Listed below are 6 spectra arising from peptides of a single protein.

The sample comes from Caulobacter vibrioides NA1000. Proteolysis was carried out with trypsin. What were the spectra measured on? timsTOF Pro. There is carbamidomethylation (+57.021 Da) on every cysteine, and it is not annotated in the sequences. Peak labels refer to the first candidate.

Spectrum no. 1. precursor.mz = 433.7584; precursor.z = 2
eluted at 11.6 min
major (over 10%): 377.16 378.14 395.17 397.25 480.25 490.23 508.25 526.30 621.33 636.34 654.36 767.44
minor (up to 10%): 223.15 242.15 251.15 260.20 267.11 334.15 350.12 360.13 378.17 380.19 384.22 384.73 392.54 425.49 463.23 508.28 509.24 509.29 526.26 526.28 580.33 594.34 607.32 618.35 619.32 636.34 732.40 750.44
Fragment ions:
m/z 260.20: y2
m/z 397.25: y3
m/z 526.30: y4
m/z 654.36: y5
m/z 767.44: y6
m/z 384.22: y6++
m/z 607.32: b5
m/z 508.28: y4-H2O
m/z 223.15: int HI-CO
m/z 242.15: int IQ
m/z 251.15: int HI
m/z 267.11: int EH
m/z 377.16: int QEH-H2O
m/z 380.19: int EHI
m/z 395.17: int QEH
m/z 508.25: int IQEH
Plausible peptides:
1. VIQEHIK 99%

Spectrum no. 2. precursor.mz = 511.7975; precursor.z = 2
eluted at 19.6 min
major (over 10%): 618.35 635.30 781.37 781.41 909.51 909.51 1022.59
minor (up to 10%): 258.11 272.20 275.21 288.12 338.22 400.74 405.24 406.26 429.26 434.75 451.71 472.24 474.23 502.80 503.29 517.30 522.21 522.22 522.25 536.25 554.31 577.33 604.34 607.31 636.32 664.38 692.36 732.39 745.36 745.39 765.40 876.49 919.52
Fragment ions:
m/z 517.30: y5
m/z 618.35: y6
m/z 781.41: y7
m/z 909.51: y8
m/z 405.24: b3
m/z 577.33: b5
m/z 692.36: b6
m/z 876.49: b8
m/z 745.39: b7-H2O
m/z 502.80: precursor-H2O++
m/z 503.29: precursor-NH3++
m/z 1022.59: precursor
m/z 258.11: int ADA
Plausible peptides:
1. LKYTADALK 99%

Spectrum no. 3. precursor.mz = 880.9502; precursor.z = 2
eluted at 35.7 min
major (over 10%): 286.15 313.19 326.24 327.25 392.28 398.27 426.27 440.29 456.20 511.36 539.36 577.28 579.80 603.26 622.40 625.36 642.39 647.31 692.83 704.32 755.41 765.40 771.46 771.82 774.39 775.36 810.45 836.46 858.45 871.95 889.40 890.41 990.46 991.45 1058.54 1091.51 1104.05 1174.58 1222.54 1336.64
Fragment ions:
m/z 647.31: y6
m/z 704.32: y7
m/z 775.36: y8
m/z 889.40: y9
m/z 990.46: y10
m/z 1091.51: y11
m/z 1222.54: y12
m/z 774.39: y15++
m/z 313.19: b3
m/z 426.27: b4
m/z 539.36: b5
m/z 771.46: b7
m/z 286.15: y2-NH3
m/z 603.26: y12-NH3++
m/z 765.40: y15-H2O++
m/z 398.27: a4
m/z 871.95: precursor-H2O++
m/z 326.24: int VLI
Plausible peptides:
1. NVVLIMTTNAGASDAQR 99%

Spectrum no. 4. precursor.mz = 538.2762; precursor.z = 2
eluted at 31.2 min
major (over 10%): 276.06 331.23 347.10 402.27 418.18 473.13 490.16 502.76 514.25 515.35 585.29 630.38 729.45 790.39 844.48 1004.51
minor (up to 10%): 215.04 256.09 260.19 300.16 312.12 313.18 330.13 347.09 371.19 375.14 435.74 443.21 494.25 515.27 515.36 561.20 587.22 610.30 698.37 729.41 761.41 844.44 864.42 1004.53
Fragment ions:
m/z 260.19: y2
m/z 331.23: y3
m/z 402.27: y4
m/z 515.35: y5
m/z 630.38: y6
m/z 729.45: y7
m/z 844.48: y8
m/z 1004.51: y9
m/z 502.76: y9++
m/z 347.10: b3
m/z 561.20: b5
m/z 276.06: int CD
m/z 300.16: int DLA
m/z 330.13: int DVD
m/z 371.19: int DLAA
m/z 375.14: int CDV
m/z 490.16: int CDVD
Plausible peptides:
1. ACDVDLAALK 99%

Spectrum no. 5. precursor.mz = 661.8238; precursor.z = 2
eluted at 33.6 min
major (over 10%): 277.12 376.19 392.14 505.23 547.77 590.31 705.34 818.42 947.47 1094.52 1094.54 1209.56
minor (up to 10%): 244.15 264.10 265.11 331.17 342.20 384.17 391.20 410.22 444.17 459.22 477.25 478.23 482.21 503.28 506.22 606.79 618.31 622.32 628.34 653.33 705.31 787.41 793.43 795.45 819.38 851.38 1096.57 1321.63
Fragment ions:
m/z 503.28: y5
m/z 590.31: y6
m/z 705.34: y7
m/z 818.42: y8
m/z 947.47: y9
m/z 1094.54: y10
m/z 547.77: y10++
m/z 1209.56: y11
m/z 376.19: b3
m/z 505.23: b4
m/z 618.31: b5
m/z 277.12: int FE
m/z 392.14: int DFE
Plausible peptides:
1. IDFEIDSSTAPK 99%

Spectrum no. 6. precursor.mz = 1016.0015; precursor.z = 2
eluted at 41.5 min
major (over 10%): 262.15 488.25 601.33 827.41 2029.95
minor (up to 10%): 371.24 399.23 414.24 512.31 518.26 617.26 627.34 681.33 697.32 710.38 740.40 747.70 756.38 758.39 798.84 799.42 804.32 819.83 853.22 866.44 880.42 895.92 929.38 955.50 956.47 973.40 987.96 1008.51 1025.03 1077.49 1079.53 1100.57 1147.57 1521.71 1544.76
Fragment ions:
m/z 262.15: y2
m/z 488.25: y4
m/z 601.33: y5
m/z 1147.57: y10
m/z 866.44: y16++
m/z 399.23: b4
m/z 512.31: b5
m/z 627.34: b6
m/z 756.38: b7
m/z 827.41: b8
m/z 799.42: a8
Plausible peptides:
1. AIDVIDEAGASQM[Oxidation]LLPESR 99%

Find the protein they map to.
ATP-dependent clp protease ATP-binding subunit ClpA (clpA, A0A0H3C9D6).

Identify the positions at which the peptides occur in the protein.
ACDVDLAALK (48-57), LKYTADALK (383-391), AIDVIDEAGASQMLLPESR (410-428), NVVLIMTTNAGASDAQR (610-626), VIQEHIK (719-725), IDFEIDSSTAPK (752-763).

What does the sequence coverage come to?
Sequence coverage: 74/776 residues, 10%.